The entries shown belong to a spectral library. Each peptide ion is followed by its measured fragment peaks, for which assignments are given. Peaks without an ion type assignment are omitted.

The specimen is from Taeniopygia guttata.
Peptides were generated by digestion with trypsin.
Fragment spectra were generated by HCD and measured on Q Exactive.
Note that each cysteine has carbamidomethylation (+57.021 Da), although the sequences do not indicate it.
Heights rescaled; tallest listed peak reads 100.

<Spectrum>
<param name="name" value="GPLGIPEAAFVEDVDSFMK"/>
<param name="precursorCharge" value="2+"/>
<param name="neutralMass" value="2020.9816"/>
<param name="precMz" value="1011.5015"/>
<mzs>147.113 155.082 240.169 268.166 297.192 298.139 325.187 410.276 420.258 438.272 512.254 516.244 615.312 726.348 792.868 841.376 970.416 1069.496 1216.549 1287.583 1584.725</mzs>
<intensities>19 17 8 20 20 11 45 86 7 24 7 6 4 9 4 11 13 12 10 8 100</intensities>
<ann>"y(1)" "b(2)" "a(3)" "b(3)" "a(4)" "internal PEA" "b(4)" "a(5)" "b(5)-H2O" "b(5)" "y(4)" "internal PEAAF" "internal PEAAFV" "y(6)" "y(14)++" "y(7)" "y(8)" "y(9)" "y(10)" "y(11)" "y(14)"</ann>
</Spectrum>
Est. probability: 99%

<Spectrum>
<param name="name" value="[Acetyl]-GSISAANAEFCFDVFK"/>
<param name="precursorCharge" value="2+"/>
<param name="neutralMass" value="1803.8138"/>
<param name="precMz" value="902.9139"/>
<mzs>129.102 130.086 133.043 147.113 159.077 169.061 173.129 183.113 186.088 187.071 201.123 230.114 257.124 270.145 272.160 276.171 282.145 288.155 294.181 300.155 308.107 315.131 344.157 369.177 387.187 393.249 423.134 440.214 458.226 508.278 522.202 529.262 570.202 655.346 714.341 815.376 962.444 1073.473 1091.484 1162.528 1259.531 1276.567 1330.575 1347.603 1418.643 1488.654 1505.676</mzs>
<intensities>14 14 4 24 14 7 13 8 13 13 9 5 6 14 40 4 48 5 30 58 11 5 6 100 30 14 16 75 15 18 6 16 13 16 23 22 33 4 27 25 9 31 5 32 13 5 23</intensities>
<ann>"y(1)-H2O" "y(1)-NH3" "imm. C(cam)" "y(1)" "a(2)" "b(2)-H2O" "internal SI-CO" "internal SI-H2O" "internal AN" "b(2)" "internal SI" "internal SAA" "internal AAN" "internal SIS-H2O" "a(3)" "y(2)-H2O" "b(3)-H2O" "internal SIS" "y(2)" "b(3)" "internal FC" "internal NAE" "internal SAAN" "b(4)-H2O" "b(4)" "y(3)" "internal CFD" "b(5)-H2O" "b(5)" "y(4)" "internal CFDV" "b(6)" "internal FCFD" "y(5)" "b(8)" "y(6)" "y(7)" "y(8)-H2O" "y(8)" "y(9)" "y(10)-NH3" "y(10)" "y(11)-NH3" "y(11)" "y(12)" "y(13)-NH3" "y(13)"</ann>
</Spectrum>
Est. probability: 99%

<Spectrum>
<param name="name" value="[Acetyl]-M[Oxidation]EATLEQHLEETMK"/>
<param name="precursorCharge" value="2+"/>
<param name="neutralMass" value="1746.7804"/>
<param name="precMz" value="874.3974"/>
<mzs>129.102 130.086 147.113 190.053 255.096 278.152 319.096 379.203 390.132 473.171 491.177 637.274 887.430 997.465 1144.524 1257.604 1358.647</mzs>
<intensities>75 38 100 97 18 18 68 15 14 18 12 11 23 14 42 23 18</intensities>
<ann>"y(1)-H2O" "y(1)-NH3" "y(1)" "b(1)" "b(2)-CH4SO" "y(2)" "b(2)" "y(3)" "b(3)" "b(4)-H2O" "b(4)" "y(5)" "y(7)" "y(8)-H2O" "y(9)" "y(10)" "y(11)"</ann>
</Spectrum>
Est. probability: 99%

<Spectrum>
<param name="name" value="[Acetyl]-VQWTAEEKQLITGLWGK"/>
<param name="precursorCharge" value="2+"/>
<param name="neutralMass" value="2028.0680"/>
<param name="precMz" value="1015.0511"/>
<mzs>147.113 159.092 186.123 204.134 242.150 252.134 270.145 355.233 390.213 560.319 661.367 1255.637</mzs>
<intensities>23 15 13 100 41 12 26 24 22 9 19 9</intensities>
<ann>"y(1)" "imm. W" "y(2)-H2O" "y(2)" "a(2)" "b(2)-H2O" "b(2)" "internal QLI" "y(3)" "y(5)" "y(6)" "b(10)"</ann>
</Spectrum>
Est. probability: 90%

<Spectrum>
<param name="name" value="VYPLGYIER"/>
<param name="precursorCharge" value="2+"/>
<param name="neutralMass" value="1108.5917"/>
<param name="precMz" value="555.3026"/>
<mzs>84.045 86.097 102.055 136.076 143.118 171.113 175.120 183.149 211.144 235.144 263.139 268.165 424.239 637.331 750.416 847.468</mzs>
<intensities>11 100 5 40 30 11 13 29 11 28 6 3 6 29 13 28</intensities>
<ann>"imm. E-H2O" "imm. L/I" "imm. E" "imm. Y" "internal LG-CO" "internal LG" "y(1)" "internal PL-CO" "internal PL" "a(2)" "b(2)" "internal PLG" "y(7)++" "y(5)" "y(6)" "y(7)"</ann>
</Spectrum>
Est. probability: 99%

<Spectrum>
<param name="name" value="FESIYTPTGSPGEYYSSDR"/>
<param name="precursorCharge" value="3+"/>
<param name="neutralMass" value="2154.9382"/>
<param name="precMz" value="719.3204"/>
<mzs>175.119 249.124 277.119 284.125 343.162 346.137 364.150 464.208 537.234 627.275 790.336 919.382 976.408 1073.453 1318.542</mzs>
<intensities>100 47 53 40 25 24 10 52 12 48 55 22 46 95 10</intensities>
<ann>"y(1)" "a(2)" "b(2)" "internal PGE" "internal PTGS" "b(3)-H2O" "b(3)" "y(4)" "y(9)++" "y(5)" "y(6)" "y(7)" "y(8)" "y(9)" "y(12)"</ann>
</Spectrum>
Est. probability: 99%